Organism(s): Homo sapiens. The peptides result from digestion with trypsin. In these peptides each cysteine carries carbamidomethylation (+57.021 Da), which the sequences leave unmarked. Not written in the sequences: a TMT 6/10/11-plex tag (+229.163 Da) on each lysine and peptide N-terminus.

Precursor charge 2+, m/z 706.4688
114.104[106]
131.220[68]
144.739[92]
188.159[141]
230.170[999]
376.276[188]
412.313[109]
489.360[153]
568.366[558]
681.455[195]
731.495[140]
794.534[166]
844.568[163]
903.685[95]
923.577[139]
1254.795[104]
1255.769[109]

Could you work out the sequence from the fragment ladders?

The precursor sits at m/z 706.4688 with charge 2+, so the neutral mass is 1410.923 Da.

The y ladder begins at 19.018 (water plus a proton) and is read from the C-terminus:
y1 376.276: +357.258 = K(+229.16)
y2 489.360: +113.084 = L/I
y(n) 844.568: +355.208 = a stretch of undetermined residues
From the final y ion to the whole peptide (MH+): 567.36 = a stretch of undetermined residues

In the b series, reading runs from the N-terminus and begins at a proton (1.007):
b(n) 568.366: +567.359 = a stretch of undetermined residues
b(n) 681.455: +113.089 = L/I
b(n) 794.534: +113.079 = L/I
b(n) 923.577: +129.043 = E
Last b ion to MH+ minus water: 470.34 = a gap that may be K(+229.16) + L/I (this step gives no order)

The steps fix (567.359 Da)LLELK, where a mass stands for residues that they leave open. Any L could be I.

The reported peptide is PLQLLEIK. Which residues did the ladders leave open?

(+229.16)-PLQ accounts for the 567.359 gap (calc. 567.358).
The peptide's calculated mass is 1410.922 Da.

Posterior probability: 99%
Interpreted peaks: 376.276 is y1; 489.360 is y2; 844.568 is y5; 568.366 is b3; 681.455 is b4; 794.534 is b5; 923.577 is b6; 412.313 is a2; 230.170 is intact tag